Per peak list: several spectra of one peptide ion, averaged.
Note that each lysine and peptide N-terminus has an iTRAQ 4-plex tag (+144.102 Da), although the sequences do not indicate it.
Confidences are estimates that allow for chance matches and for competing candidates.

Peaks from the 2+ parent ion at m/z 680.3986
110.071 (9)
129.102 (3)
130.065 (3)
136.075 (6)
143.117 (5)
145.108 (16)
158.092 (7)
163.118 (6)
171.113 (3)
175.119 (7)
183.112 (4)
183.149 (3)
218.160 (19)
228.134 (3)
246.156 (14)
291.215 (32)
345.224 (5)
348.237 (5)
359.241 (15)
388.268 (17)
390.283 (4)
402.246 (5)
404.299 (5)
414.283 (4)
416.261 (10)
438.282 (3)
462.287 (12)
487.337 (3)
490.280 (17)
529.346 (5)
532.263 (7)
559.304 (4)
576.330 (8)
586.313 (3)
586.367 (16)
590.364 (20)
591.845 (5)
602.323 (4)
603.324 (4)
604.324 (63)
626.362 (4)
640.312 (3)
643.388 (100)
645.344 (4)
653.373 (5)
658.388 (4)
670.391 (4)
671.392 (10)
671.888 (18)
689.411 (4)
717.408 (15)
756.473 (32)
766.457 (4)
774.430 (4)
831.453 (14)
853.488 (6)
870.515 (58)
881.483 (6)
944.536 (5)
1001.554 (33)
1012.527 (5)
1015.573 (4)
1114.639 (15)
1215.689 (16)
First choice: TLMNLGGLAVAR, probability 0.99
Modified residues: only the fixed ones; Elemental formula: C56[13C]3H106N17[15N]O16S; Theoretical neutral mass: 1358.7826 Da; Explained intensity: 73%; Residues the ladder does not order: none
Matched peaks:
110.071 (9) = ?
129.102 (3) = ?
130.065 (3) = ?
136.075 (6) = ?
143.117 (5) = internal LG-CO
145.108 (16) = whole tag
158.092 (7) = y1-NH3
163.118 (6) = ?
171.113 (3) = internal LG
175.119 (7) = y1
183.112 (4) = ?
183.149 (3) = ?
218.160 (19) = a1
228.134 (3) = internal NL
246.156 (14) = b1
291.215 (32) = ?
345.224 (5) = y3
348.237 (5) = ?
359.241 (15) = b2
388.268 (17) = ?
390.283 (4) = ?
402.246 (5) = ?
404.299 (5) = ?
414.283 (4) = ?
416.261 (10) = y4
438.282 (3) = ?
462.287 (12) = a3
487.337 (3) = ?
490.280 (17) = b3
529.346 (5) = y5
532.263 (7) = ?
559.304 (4) = ?
576.330 (8) = a4
586.313 (3) = b4-H2O
586.367 (16) = y6
590.364 (20) = ?
591.845 (5) = ?
602.323 (4) = ?
603.324 (4) = ?
604.324 (63) = b4
626.362 (4) = y7-NH3
640.312 (3) = ?
643.388 (100) = y7
645.344 (4) = ?
653.373 (5) = ?
658.388 (4) = ?
670.391 (4) = ?
671.392 (10) = prec-H2O++
671.888 (18) = prec-NH3++
689.411 (4) = a5
717.408 (15) = b5
756.473 (32) = y8
766.457 (4) = ?
774.430 (4) = b6
831.453 (14) = b7
853.488 (6) = y9-NH3
870.515 (58) = y9
881.483 (6) = ?
944.536 (5) = b8
1001.554 (33) = y10
1012.527 (5) = ?
1015.573 (4) = b9
1114.639 (15) = b10
1215.689 (16) = ?

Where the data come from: Source organism: Plasmodium falciparum. Fragmented using HCD.